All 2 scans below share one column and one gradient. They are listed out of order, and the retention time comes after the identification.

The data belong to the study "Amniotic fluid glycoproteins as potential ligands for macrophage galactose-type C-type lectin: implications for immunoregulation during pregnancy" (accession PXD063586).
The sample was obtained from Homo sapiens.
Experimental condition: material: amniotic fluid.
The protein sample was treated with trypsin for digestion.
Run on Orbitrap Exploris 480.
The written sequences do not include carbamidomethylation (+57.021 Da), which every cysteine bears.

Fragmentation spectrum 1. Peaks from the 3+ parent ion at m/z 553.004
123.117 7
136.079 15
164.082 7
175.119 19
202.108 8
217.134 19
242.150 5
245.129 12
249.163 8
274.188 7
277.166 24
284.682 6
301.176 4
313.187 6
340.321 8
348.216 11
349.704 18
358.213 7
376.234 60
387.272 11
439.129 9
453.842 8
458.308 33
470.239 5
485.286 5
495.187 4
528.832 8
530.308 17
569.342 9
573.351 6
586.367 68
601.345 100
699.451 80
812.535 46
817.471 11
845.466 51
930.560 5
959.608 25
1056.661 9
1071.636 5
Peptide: (+26.02)-HLVPGAPFLLQALVR (fairly confident)
Annotation: 164.082 [b1], 175.119 [y1], 217.134 [PF-CO internal], 242.150 [LQ internal], 245.129 [PF internal], 274.188 [y2], 277.166 [b2], 301.176 [b6++], 313.187 [LQA internal], 349.704 [b7++], 358.213 [PFL internal], 376.234 [b3], 387.272 [y3], 458.308 [y4], 470.239 [PGAPF internal], 528.832 [y9++], 530.308 [b5], 569.342 [y5-NH3], 573.351 [a6], 586.367 [y5], 601.345 [b6], 699.451 [y6], 812.535 [y7], 817.471 [a8], 845.466 [b8], 959.608 [y8], 1056.661 [y9], 1071.636 [b10]
Recorded at 42.6 min

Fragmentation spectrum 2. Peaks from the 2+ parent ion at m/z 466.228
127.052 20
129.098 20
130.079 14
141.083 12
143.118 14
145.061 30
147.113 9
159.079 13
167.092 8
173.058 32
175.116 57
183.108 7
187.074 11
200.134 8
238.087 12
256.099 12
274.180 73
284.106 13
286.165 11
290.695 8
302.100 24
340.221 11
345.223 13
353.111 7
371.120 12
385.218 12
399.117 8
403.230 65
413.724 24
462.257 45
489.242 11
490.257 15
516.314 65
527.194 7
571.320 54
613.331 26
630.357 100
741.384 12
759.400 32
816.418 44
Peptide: N(+0.98)GENLEVR (confident)
Annotation: 145.061 [a2], 173.058 [b2], 175.116 [y1], 302.100 [b3], 385.218 [y3-H2O], 399.117 [b4-NH3], 403.230 [y3], 516.314 [y4], 613.331 [y5-NH3], 630.357 [y5], 741.384 [y6-H2O], 759.400 [y6], 816.418 [y7]
Recorded at 12.9 min